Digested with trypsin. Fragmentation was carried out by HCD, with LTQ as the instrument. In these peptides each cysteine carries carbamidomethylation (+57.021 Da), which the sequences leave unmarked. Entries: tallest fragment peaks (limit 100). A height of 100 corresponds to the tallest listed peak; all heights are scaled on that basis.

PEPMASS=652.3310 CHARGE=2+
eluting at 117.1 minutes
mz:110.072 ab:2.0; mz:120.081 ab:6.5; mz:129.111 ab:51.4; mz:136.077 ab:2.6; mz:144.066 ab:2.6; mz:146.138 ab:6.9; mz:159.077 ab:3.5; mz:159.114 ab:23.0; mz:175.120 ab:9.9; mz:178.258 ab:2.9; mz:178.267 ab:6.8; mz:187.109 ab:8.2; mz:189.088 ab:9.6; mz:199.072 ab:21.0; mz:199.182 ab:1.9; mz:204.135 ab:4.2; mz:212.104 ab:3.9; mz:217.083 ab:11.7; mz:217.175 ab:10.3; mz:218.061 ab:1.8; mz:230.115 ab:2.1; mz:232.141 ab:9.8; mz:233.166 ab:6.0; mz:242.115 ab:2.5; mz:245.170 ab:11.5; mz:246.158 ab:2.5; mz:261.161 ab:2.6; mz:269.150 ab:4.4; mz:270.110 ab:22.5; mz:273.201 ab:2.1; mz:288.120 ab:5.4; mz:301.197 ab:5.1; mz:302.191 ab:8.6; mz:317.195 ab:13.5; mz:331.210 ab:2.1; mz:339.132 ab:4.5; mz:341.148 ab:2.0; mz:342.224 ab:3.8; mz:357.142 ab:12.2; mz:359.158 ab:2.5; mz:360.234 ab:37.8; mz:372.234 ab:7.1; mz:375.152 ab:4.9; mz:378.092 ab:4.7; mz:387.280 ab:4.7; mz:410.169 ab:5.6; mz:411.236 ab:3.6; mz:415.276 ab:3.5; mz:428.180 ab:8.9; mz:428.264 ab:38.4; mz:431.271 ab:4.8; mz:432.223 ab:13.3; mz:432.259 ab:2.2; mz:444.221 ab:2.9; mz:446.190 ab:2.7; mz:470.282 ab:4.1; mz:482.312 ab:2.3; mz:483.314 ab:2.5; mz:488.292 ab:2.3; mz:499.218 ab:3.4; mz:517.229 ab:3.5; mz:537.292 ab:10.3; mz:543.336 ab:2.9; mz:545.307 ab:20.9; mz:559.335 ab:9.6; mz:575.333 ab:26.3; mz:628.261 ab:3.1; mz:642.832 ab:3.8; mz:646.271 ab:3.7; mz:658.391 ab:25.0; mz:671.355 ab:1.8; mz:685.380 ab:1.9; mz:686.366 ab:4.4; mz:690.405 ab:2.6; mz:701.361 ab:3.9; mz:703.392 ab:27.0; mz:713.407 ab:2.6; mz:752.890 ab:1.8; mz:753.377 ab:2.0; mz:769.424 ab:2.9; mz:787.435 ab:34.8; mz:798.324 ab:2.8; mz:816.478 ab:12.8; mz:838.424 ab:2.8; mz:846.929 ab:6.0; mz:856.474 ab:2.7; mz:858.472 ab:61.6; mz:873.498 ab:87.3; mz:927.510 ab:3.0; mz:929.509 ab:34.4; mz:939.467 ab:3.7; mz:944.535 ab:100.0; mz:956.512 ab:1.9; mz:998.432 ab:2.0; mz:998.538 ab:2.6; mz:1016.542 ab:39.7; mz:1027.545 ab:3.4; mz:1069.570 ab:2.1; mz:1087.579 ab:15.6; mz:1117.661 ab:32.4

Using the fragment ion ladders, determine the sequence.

The precursor m/z of 652.3310 at charge 2+ translates to a neutral mass of 1302.647 Da.

y series | from C-terminus | start H2O + H+ (19.018):
y1 175.120: +156.102 = R
y2 246.158: +71.038 = A
y3 317.195: +71.037 = A
y4 432.223: +115.028 = D
y5 545.307: +113.084 = L/I
y6 658.391: +113.084 = L/I
y7 787.435: +129.044 = E
y8 858.472: +71.037 = A
y9 929.509: +71.037 = A
y10 1016.542: +87.033 = S
y11 1087.579: +71.037 = A
Between the last y ion and the whole peptide (MH+): 216.08 = possibly D + T, or E + S

b series (read from the N-terminus; start 1.007, a proton):
b2 217.083: +216.076 = possibly D + T, or E + S
b3 288.120: +71.037 = A
b4 375.152: +87.032 = S
b5 446.190: +71.038 = A
b6 517.229: +71.039 = A
b7 646.271: +129.042 = E

That gives (216.076 Da)ASAAELLDAAR; these steps do not settle the rest. L is written for L/I.

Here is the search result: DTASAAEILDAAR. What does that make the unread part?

DT accounts for the 216.076 gap (calc. 216.075).
Calculated mass 1302.642 Da; observed 1302.647 Da.

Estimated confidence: 99%
Ions assigned: y8 (858.472), y10 (1016.542), y7 (787.435), y9 (929.509), y6 (658.391), b3-H2O (270.110), b2-H2O (199.072), y5 (545.307), y11 (1087.579), y3 (317.195), y4 (432.223), b4-H2O (357.142), b2 (217.083), y1 (175.120), a2 (189.088), b5-H2O (428.180), b3 (288.120), b4 (375.152), internal-ASA-H2O (212.104), b7 (646.271), b6 (517.229), b6-H2O (499.218), b7-H2O (628.261), y7-H2O (769.424), b5 (446.190), y10-H2O (998.538), y2 (246.158), internal-SAAE (359.158), y11-H2O (1069.570), internal-ASA (230.115)